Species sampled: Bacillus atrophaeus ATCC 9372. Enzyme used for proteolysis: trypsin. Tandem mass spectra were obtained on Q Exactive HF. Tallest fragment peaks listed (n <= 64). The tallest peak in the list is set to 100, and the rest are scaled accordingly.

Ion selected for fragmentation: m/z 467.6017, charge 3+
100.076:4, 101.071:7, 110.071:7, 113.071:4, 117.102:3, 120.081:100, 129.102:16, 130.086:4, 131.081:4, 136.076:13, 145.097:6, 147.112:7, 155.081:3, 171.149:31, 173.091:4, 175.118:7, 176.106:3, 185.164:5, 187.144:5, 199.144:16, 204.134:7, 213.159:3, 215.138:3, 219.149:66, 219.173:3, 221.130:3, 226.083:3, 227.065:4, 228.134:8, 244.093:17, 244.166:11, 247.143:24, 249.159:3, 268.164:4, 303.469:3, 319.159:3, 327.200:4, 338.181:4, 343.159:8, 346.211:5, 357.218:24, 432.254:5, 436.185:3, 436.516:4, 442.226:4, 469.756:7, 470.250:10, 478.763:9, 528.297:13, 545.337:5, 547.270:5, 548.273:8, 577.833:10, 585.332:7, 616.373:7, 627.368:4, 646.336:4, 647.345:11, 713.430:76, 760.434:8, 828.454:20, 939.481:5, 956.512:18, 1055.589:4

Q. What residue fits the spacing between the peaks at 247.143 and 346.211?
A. Gap of 99.068 observed, consistent with residue mass 99.068 for valine (V).

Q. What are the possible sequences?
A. FVVVQDPALREK
Confidence: 99%

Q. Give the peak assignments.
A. y1 147.11, y3 432.25, y4 545.34, y5 616.37, y6 713.43, y6^2+ 357.22, y7 828.45, y8 956.51, y8^2+ 478.76, y9 1055.59, y9^2+ 528.30, y10^2+ 577.83, y11^2+ 627.37, b2 247.14, b3 346.21, y1-18 129.10, y1-17 130.09, y8-17 939.48, y8-18^2+ 469.76, y8-17^2+ 470.25, a2 219.15, int(VV-28) 171.15, int(VV) 199.14, int(VQ) 228.13, int(QD) 244.09, int(VVQ) 327.20, int(VQD) 343.16, int(VVQD) 442.23, imm Q 101.07, imm F 120.08